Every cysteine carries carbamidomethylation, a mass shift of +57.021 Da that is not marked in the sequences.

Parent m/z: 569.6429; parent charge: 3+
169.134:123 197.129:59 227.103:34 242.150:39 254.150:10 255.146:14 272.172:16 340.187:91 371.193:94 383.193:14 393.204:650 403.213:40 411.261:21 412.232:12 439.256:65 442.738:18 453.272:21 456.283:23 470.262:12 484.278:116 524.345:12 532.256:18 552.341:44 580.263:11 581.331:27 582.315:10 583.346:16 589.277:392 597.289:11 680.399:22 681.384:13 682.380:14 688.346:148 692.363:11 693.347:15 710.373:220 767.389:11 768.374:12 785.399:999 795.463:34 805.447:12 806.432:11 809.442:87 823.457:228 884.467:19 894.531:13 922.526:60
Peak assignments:
mz,ion
272.17,y(2) +PR
403.21,y(3) +M
532.26,y(4) +E
589.28,y(5) +G
688.35,y(6) +V
785.40,y(7) +P
393.20,y(7)^2
884.47,y(8) +V
442.74,y(8)^2
242.15,b(2) +LQ
371.19,b(3) +E
484.28,b(4) +I
581.33,b(5) +P
710.37,b(6) +E
823.46,b(7) +L
922.53,b(8) +V
255.15,y(2)-NH3
767.39,y(7)-H2O
768.37,y(7)-NH3
692.36,b(6)-H2O
693.35,b(6)-NH3
805.45,b(7)-H2O
806.43,b(7)-NH3
456.28,a(4)
682.38,a(6)
795.46,a(7)
894.53,a(8)
169.13,int. VP-CO
197.13,int. VP
227.10,int. PE
254.15,int. PVG
340.19,int. EIP
383.19,int. PVGE
439.26,int. PELV
453.27,int. IPEL
Best hit: LQEIPELVPVGEMPR (confidence 99%)
Mods: none | Precursor mass error: -0.2 ppm | Bond coverage: 12 of 14 | Source protein: Minichromosome maintenance protein 5 (MCM5, P29496) | Residues: 258-272 | Protein's organism: Saccharomyces cerevisiae | Measured neutral mass: 1705.907 Da | Order not shown by the fragments: L1-Q2, P14-R15

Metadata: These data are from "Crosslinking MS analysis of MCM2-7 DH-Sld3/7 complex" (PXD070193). Origin (species): Saccharomyces cerevisiae. BS3-crosslinked complex, glycerol gradient purified, acetone precipitated, reduced, alkylated, LysC/trypsin digested, C18 StageTip desalted, Superdex 30 SEC fractionated; nanoLC-MS/MS on Orbitrap Fusion Lumos. The sample: run type: fraction series; material: purified MCM2-7 double hexamer-Sld3/Sld7 protein complex; treatment: BS3 crosslinking; dose: 5 mM BS3; extract: tryptic peptides, size exclusion enriched crosslinked peptides; fraction: SEC fraction 8. Enzyme: trypsin. Which instrument? Orbitrap Fusion Lumos.